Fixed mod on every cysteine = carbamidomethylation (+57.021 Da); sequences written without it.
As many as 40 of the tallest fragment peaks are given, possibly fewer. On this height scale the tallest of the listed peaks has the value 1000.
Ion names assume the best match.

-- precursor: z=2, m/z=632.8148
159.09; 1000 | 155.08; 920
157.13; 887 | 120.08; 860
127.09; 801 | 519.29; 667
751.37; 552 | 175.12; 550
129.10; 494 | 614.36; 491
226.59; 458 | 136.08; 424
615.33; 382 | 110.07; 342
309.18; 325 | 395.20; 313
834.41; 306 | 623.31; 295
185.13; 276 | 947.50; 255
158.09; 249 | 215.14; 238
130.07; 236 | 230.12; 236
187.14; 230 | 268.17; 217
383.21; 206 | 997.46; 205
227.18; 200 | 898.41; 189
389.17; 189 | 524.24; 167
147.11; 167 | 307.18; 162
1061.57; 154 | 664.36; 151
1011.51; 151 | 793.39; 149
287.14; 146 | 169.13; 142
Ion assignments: nothing assigned
Putative peptide: unknown
Observed mass: 1263.615 Da

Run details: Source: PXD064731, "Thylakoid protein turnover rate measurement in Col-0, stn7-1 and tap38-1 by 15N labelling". Material from Arabidopsis thaliana was analysed. The protease here was trypsin. Note that the data were acquired on Orbitrap Exploris 240 with HCD fragmentation.